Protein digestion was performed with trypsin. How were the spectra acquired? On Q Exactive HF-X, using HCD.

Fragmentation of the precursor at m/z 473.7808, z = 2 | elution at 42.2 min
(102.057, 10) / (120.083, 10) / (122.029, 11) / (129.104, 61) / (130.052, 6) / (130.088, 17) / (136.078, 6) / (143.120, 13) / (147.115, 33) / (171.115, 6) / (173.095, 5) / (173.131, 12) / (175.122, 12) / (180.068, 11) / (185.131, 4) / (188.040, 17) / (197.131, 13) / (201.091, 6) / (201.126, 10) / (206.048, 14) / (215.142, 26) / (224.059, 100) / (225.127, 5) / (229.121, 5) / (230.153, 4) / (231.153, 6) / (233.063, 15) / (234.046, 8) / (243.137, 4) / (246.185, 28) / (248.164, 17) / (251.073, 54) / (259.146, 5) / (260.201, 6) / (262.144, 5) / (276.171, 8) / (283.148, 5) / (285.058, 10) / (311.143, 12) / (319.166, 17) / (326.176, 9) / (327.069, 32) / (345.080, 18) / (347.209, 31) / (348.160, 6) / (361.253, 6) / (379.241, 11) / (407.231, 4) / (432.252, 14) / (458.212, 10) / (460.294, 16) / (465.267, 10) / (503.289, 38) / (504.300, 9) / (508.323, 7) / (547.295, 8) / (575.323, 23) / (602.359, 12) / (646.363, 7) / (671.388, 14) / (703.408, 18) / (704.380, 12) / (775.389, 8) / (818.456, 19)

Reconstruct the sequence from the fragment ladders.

The precursor is at m/z 473.7808, its charge is 2+, and its neutral mass is 945.547 Da.

y series, reading in from the C-terminus, initial value water plus a proton (19.018):
y1 147.115: +128.097 = K
y2 248.164: +101.049 = T
y3 361.253: +113.089 = L/I
y4 508.323: +147.070 = F
y5 671.388: +163.065 = Y
y6 818.456: +147.068 = F
MH+ - last y ion: 128.10 = K

It matches KFYFITK, which is 945.532 Da by calculation. Caveat: nothing in these steps tells L from I.

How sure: 98%
Fragment annotation:
  129.104 y1-H2O
  147.115 y1
  818.456 y6
  130.088 y1-NH3
  248.164 y2
  671.388 y5
  120.083 immonium F
  465.267 prec-NH3 2+
  276.171 b2
  508.323 y4
  361.253 y3
  136.078 immonium Y
  259.146 b2-NH3
  230.153 y2-H2O